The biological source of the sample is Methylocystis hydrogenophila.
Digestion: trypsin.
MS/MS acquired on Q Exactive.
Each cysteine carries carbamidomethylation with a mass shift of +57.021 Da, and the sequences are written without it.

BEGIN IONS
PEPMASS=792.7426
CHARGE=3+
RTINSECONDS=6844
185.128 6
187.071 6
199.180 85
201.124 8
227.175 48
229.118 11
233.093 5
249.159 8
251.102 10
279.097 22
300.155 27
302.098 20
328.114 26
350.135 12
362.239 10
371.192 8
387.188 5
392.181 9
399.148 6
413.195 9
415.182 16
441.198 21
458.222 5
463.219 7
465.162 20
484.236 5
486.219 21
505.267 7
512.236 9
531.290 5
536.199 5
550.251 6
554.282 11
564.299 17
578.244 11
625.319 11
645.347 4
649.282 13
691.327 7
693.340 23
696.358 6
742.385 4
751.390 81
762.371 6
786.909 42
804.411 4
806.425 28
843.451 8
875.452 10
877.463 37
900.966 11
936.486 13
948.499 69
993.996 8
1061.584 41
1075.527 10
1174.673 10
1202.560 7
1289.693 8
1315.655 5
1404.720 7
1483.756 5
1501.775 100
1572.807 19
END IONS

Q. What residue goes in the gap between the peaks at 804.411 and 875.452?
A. The residue mass of alanine (A) is 71.037, which matches the gap of 71.041.

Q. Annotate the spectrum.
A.
185.128 internal-LA
187.071 internal-DA
199.180 a2
201.124 internal-DL-CO
227.175 b2
229.118 internal-DL
251.102 internal-YD-CO
279.097 internal-YD
300.155 internal-ADL
302.098 internal-DAD
328.114 internal-PDD
350.135 internal-YDA
362.239 y3
371.192 internal-ADLA
392.181 internal-LYD
399.148 internal-APDD
415.182 internal-DADL
441.198 internal-PDDI
463.219 internal-LYDA
465.162 internal-YDAD
505.267 b4
531.290 y10^2+
554.282 internal-PDDII
564.299 y5
625.319 internal-PDDIIA
645.347 y12^2+
691.327 b6
693.340 y6
742.385 y14-H2O^2+
751.390 y14^2+
786.909 y15^2+
804.411 b7
806.425 y7
843.451 y16^2+
875.452 b8
877.463 y8
900.966 y17^2+
936.486 y18^2+
948.499 y9
993.996 y19^2+
1061.584 y10
1075.527 y20^2+
1174.673 y11
1202.560 b11
1289.693 y12
1404.720 y13
1483.756 y14-H2O
1501.775 y14
1572.807 y15

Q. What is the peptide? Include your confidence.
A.
1. LLYDADLAPDDIIAALESDSKK | 99%

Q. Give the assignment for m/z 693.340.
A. m/z 693.340 is due to y6, that is, the last 6 residues (ESDSKK), charge 1+.

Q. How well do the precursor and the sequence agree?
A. The deviation from the calculated m/z of 792.7442 is -2.0 ppm.

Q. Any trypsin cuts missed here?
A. Number missed: 1, directly after K21.